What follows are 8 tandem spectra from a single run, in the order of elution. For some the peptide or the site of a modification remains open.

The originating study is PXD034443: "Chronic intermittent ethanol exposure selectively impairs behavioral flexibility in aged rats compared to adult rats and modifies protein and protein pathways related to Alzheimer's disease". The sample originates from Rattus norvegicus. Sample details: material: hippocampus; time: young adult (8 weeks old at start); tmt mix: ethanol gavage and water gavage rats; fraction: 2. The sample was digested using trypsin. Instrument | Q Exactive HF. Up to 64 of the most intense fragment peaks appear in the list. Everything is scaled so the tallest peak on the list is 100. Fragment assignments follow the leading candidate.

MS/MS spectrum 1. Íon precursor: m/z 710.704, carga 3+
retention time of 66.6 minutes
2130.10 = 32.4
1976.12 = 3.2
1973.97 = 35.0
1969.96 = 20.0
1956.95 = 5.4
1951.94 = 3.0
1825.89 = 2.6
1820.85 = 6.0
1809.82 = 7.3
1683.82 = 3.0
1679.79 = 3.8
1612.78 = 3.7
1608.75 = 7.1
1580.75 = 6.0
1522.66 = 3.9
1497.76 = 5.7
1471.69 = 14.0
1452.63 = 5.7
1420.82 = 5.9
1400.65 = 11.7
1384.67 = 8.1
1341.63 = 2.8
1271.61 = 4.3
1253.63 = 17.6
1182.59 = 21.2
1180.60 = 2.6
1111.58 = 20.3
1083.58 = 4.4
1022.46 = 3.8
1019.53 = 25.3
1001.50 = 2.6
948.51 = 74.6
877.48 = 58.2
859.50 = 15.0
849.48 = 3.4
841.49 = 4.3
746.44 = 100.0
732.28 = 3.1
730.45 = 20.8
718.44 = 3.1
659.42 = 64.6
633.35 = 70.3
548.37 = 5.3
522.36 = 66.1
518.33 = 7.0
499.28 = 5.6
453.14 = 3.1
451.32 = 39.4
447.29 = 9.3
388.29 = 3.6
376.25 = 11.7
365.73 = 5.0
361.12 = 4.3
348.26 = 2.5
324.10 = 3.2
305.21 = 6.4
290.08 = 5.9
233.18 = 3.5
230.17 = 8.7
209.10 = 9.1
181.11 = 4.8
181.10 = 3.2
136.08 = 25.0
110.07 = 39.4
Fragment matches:
451.32 y1+
522.36 y2+
659.42 y3+
730.45 y4+
365.73 y4++
859.50 y5+
1019.53 y6+
1182.59 y7+
1253.63 y8+
1384.67 y9+
1497.76 y10+
1612.78 y11+
1683.82 y12+
376.25 b1+
447.29 b2+
518.33 b3+
633.35 b4+
746.44 b5+
877.48 b6+
948.51 b7+
1111.58 b8+
1271.61 b9+
1400.65 b10+
1471.69 b11+
1608.75 b12+
1679.79 b13+
841.49 y5-H2O+
348.26 a1+
718.44 a5+
849.48 a6+
1083.58 a8+
1580.75 a12+
2130.10 precursor+
181.11 internal-AH-CO
209.10 internal-AH
290.08 internal-C(cam)E
324.10 internal-YC(cam)
361.12 internal-C(cam)EA
453.14 internal-YC(cam)E
110.07 immonium H
136.08 immonium Y
305.21 cleaved tag
Suggested sequence: (tmtpro)-AAADLMAYC(cam)EAHAK(tmtpro)
Match probability: 99%
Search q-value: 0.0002
Order not shown by the fragments: none

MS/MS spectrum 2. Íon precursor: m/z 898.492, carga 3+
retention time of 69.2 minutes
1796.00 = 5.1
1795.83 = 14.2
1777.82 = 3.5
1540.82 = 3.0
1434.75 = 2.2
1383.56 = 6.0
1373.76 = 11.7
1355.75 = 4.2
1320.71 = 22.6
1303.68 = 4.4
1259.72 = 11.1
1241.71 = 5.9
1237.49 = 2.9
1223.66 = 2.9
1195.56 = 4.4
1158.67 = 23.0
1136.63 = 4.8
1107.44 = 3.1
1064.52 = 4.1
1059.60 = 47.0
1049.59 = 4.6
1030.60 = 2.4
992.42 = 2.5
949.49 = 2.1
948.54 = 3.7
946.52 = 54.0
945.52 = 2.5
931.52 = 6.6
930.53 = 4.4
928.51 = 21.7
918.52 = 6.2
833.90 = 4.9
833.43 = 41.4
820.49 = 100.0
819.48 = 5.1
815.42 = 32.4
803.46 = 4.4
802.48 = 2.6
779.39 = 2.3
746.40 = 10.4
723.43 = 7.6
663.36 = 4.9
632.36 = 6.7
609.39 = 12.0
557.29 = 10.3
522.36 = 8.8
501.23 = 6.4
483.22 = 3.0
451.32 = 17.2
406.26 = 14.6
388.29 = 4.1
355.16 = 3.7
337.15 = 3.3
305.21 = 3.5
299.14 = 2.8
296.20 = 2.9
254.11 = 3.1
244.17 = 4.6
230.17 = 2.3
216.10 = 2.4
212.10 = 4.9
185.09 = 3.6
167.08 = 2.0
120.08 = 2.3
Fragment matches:
451.32 y1+
522.36 y2+
609.39 y3+
723.43 y4+
820.49 y5+
948.54 y6+
1049.59 y7+
1136.63 y8+
1223.66 y9+
1320.71 y10+
1434.75 y11+
406.26 b1+
632.36 b3+
746.40 b4+
833.43 b5+
946.52 b6+
1059.60 b7+
1158.67 b8+
1259.72 b9+
1373.76 b10+
802.48 y5-H2O+
803.46 y5-NH3+
930.53 y6-H2O+
931.52 y6-NH3+
1303.68 y10-NH3+
815.42 b5-H2O+
928.51 b6-H2O+
1241.71 b9-H2O+
1355.75 b10-H2O+
1540.82 b12-NH3+
918.52 a6+
167.08 internal-PS-H2O
185.09 internal-PS
212.10 internal-NP
216.10 internal-TN
299.14 internal-NPS
501.23 internal-PSSTQ
305.21 cleaved tag
Suggested sequence: (tmtpro)-TPENSLIVTNPSSTQPNSAK(tmtpro)
Match probability: 99%
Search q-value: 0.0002
Protein's organism: Rattus norvegicus
Order not shown by the fragments: P2-E3

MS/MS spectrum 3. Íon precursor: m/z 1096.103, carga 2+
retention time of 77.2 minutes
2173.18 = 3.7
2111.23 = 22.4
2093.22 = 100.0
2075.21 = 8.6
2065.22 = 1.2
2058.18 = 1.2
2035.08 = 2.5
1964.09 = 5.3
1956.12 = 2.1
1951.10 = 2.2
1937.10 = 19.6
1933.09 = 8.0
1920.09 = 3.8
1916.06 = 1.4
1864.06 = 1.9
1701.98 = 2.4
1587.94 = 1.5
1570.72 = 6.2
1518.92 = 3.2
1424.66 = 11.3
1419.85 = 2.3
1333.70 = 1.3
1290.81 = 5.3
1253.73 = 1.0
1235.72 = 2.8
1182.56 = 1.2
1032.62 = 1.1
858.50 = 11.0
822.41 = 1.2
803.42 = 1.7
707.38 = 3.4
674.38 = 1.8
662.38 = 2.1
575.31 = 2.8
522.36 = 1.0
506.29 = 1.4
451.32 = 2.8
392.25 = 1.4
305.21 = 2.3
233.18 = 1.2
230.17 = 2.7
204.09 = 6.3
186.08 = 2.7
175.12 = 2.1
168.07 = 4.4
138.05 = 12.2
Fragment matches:
175.12 y1+
662.38 y6+
858.50 y8+
1290.81 y9+
1419.85 y10+
1518.92 y11+
392.25 b1+
506.29 b2+
1333.70 b6+
1587.94 y12-H3PO4+
1701.98 y13-H3PO4+
575.31 b3-H3PO4+
674.38 b4-H3PO4+
803.42 b5-H3PO4+
1235.72 b6-H3PO4+
305.21 cleaved tag
Suggested sequence: (tmtpro)-SNS(ph)VEK(tmtpro)PVSSLLSR
Match probability: 90%
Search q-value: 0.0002
Order not shown by the fragments: P7-V8, S9-S13

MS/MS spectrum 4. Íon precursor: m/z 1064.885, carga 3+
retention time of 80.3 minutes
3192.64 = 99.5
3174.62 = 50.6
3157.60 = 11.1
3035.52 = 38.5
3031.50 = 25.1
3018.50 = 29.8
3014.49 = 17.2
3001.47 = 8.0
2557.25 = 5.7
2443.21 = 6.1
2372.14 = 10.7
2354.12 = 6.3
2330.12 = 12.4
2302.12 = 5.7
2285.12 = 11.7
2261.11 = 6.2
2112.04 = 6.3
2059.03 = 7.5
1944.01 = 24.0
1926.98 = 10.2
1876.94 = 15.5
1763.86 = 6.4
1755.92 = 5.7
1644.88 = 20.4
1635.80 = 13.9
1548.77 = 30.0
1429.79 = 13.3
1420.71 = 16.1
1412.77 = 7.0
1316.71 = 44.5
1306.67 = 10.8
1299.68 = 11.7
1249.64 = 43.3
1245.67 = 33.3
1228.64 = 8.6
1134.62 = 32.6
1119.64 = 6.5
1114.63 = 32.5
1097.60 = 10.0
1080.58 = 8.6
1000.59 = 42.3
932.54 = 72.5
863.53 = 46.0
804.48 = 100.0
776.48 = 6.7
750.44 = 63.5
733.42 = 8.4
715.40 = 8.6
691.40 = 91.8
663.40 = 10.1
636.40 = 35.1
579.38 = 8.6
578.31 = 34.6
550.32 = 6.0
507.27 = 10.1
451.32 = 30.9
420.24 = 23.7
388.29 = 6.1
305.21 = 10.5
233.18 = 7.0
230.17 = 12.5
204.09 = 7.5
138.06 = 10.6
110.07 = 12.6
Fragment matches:
451.32 y1+
579.38 y2+
636.40 y3+
750.44 y4+
863.53 y5+
1000.59 y6+
1114.63 y7+
1245.67 y8+
1316.71 y9+
1429.79 y10+
715.40 y10++
1644.88 y12+
1944.01 y15+
2059.03 y16+
2261.11 y18+
420.24 b1+
507.27 b2+
578.31 b3+
691.40 b4+
804.48 b5+
932.54 b6+
1134.62 b8+
1249.64 b9+
1306.67 b10+
1420.71 b11+
1548.77 b12+
1635.80 b13+
1763.86 b14+
1876.94 b15+
2330.12 b19+
2443.21 b20+
2557.25 b21+
733.42 y4-NH3+
1097.60 y7-NH3+
1228.64 y8-NH3+
1299.68 y9-NH3+
1412.77 y10-NH3+
1755.92 y13-NH3+
1926.98 y15-NH3+
2112.04 y17-H2O+
2372.14 y19-NH3+
550.32 a3+
663.40 a4+
776.48 a5+
2302.12 a19+
3192.64 precursor+
110.07 immonium H
305.21 cleaved tag
Suggested sequence: (tmtpro)-DSALIQMADGNQSQLAMNHLNGQK(tmtpro)
Match probability: 99%
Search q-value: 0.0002
Protein's organism: Rattus norvegicus
Order not shown by the fragments: M7-A8

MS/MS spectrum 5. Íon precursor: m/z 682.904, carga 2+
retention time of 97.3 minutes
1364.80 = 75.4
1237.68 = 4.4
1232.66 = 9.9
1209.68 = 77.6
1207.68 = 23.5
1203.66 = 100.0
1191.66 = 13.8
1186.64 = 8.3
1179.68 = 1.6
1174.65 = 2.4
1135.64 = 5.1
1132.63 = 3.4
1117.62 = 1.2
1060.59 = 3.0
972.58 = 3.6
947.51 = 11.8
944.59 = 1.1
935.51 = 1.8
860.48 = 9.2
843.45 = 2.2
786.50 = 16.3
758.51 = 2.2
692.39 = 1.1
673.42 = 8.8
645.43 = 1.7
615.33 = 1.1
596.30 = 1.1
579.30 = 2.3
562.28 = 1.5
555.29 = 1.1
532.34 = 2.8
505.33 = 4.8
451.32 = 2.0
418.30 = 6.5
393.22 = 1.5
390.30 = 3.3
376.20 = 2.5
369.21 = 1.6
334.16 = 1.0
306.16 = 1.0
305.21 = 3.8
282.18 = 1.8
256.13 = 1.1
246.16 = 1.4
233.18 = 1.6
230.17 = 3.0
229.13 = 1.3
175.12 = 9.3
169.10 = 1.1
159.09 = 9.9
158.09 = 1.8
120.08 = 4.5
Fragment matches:
175.12 y1+
246.16 y2+
393.22 y3+
579.30 y4+
692.39 y5+
860.48 y7+
947.51 y8+
418.30 b1+
505.33 b2+
673.42 b4+
786.50 b5+
972.58 b6+
158.09 y1-NH3+
229.13 y2-NH3+
376.20 y3-NH3+
562.28 y4-NH3+
843.45 y7-NH3+
390.30 a1+
645.43 a4+
758.51 a5+
944.59 a6+
1364.80 precursor+
256.13 internal-SPA
282.18 internal-PAL
369.21 internal-SPAL
615.33 internal-PALWF
120.08 immonium F
159.09 immonium W
305.21 cleaved tag
Suggested sequence: (tmtpro)-LSPALWFAR
Match probability: 99%
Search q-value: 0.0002
Protein's organism: Rattus norvegicus
Order not shown by the fragments: P3-A4

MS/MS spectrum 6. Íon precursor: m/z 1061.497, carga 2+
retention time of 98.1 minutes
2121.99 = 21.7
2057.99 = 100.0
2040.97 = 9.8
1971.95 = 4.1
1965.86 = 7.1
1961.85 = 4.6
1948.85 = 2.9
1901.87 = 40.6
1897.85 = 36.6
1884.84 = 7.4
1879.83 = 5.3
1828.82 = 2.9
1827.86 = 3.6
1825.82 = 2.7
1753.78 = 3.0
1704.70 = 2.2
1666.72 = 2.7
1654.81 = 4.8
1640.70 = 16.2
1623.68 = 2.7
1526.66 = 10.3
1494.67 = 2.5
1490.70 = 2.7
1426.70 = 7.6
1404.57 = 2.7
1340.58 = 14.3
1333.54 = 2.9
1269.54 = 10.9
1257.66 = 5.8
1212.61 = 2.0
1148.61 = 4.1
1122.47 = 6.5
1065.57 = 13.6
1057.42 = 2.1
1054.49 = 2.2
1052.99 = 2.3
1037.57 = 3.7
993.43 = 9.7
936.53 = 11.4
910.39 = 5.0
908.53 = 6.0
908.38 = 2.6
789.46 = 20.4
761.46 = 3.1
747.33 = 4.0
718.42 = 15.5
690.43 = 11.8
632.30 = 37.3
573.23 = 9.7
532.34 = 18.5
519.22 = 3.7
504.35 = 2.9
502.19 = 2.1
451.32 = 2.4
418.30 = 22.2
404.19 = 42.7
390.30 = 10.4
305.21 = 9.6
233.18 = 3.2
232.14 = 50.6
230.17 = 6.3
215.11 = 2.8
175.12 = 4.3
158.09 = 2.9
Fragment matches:
175.12 y1+
232.14 y2+
404.19 y4+
519.22 y5+
632.30 y6+
747.33 y7+
910.39 y8+
1057.42 y9+
1333.54 y11+
1404.57 y12+
1704.70 y14+
418.30 b1+
532.34 b2+
718.42 b3+
789.46 b4+
936.53 b5+
1065.57 b6+
1212.61 b7+
1490.70 b9+
158.09 y1-NH3+
215.11 y2-NH3+
502.19 y5-NH3+
993.43 y9-CH4SO+
1122.47 y10-CH4SO+
1269.54 y11-CH4SO+
1340.58 y12-CH4SO+
1526.66 y13-CH4SO+
1640.70 y14-CH4SO+
1148.61 b7-CH4SO+
1426.70 b9-CH4SO+
1654.81 b11-CH4SO+
390.30 a1+
504.35 a2+
690.43 a3+
761.46 a4+
908.53 a5+
1037.57 a6+
1052.99 precursor-NH3++
2121.99 precursor+
305.21 cleaved tag
Suggested sequence: (tmtpro)-LNWAFEM(ox)YDLDGDGR
Match probability: 99%
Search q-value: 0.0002
Order not shown by the fragments: G12-D13

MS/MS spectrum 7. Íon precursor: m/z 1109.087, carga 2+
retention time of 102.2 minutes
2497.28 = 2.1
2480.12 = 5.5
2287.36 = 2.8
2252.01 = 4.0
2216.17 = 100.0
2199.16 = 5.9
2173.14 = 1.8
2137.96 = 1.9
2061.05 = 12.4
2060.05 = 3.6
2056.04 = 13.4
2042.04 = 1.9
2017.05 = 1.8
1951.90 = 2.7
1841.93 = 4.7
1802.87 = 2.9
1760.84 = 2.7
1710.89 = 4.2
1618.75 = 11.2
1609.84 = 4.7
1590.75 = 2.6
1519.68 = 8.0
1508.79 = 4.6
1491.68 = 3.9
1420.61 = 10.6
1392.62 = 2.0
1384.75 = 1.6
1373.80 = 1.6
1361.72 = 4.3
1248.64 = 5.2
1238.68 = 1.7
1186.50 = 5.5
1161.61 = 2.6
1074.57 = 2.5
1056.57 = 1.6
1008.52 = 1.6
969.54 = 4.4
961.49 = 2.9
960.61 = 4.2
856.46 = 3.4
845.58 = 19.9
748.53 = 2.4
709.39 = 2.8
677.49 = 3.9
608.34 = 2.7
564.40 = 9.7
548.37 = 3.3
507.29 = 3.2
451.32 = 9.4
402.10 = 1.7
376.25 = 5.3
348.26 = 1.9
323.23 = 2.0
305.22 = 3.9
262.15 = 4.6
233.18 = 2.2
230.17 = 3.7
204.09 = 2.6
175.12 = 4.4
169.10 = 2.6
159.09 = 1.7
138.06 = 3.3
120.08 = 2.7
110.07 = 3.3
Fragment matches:
175.12 y1+
262.15 y2+
961.49 y9+
1074.57 y10+
1161.61 y11+
1248.64 y12+
1361.72 y13+
1508.79 y14+
1609.84 y15+
1710.89 y16+
1841.93 y17+
376.25 b1+
507.29 b2+
608.34 b3+
709.39 b4+
856.46 b5+
969.54 b6+
1056.57 b7+
1384.75 b11+
1238.68 b9-H2O+
348.26 a1+
120.08 immonium F
305.22 cleaved tag
Suggested sequence: (tmtpro)-AMTTFLSSLGAQC(cam)VIASR
Match probability: 99%
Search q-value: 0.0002
Protein's organism: Rattus norvegicus
Order not shown by the fragments: G10-A11, Q12-A16

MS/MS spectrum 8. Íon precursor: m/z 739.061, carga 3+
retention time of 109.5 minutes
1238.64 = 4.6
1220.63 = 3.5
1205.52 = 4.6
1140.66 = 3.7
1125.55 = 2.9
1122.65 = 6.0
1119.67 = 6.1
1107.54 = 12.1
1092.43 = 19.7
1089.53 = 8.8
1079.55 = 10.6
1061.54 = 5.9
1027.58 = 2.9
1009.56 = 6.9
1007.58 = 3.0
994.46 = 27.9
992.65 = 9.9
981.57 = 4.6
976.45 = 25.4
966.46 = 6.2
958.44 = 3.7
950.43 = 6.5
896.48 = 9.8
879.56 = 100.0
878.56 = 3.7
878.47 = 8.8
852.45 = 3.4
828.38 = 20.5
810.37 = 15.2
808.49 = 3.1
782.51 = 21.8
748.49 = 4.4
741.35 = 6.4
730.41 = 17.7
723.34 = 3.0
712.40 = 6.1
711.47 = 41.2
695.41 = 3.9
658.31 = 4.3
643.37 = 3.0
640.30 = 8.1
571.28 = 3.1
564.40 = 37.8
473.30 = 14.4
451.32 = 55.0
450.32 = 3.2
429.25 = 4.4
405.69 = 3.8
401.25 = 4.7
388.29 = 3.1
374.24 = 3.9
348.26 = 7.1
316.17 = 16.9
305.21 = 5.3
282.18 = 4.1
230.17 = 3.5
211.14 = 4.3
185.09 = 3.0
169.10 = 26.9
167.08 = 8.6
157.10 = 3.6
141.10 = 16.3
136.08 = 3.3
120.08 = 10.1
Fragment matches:
451.32 y1+
564.40 y2+
711.47 y3+
782.51 y4+
879.56 y5+
992.65 y6+
571.28 b2+
658.31 b3+
473.30 b2-H3PO4+
640.30 b3-H2O+
741.35 b4-H2O+
828.38 b5-H3PO4+
1092.43 b7-H2O+
1125.55 b8-H3PO4+
1205.52 b8-H2O+
1238.64 b9-H3PO4+
141.10 internal-PA-CO
157.10 internal-PS-CO
167.08 internal-PS-H2O
169.10 internal-PA
185.09 internal-PS
211.14 internal-LP
282.18 internal-LPA
316.17 internal-PAF
429.25 internal-LPAF
120.08 immonium F
305.21 cleaved tag
Suggested sequence: (tmtpro)-S(ph)VSTS(ph)PSILPAFLK(tmtpro)
Match probability: 70%
Competing matches: (tmtpro)-S(ph)VST(ph)SPSILPAFLK(tmtpro) [20%]; (tmtpro)-S(ph)VS(ph)TSPSILPAFLK(tmtpro) [5%]
The site of the modification is ambiguous.
Protein's organism: Rattus norvegicus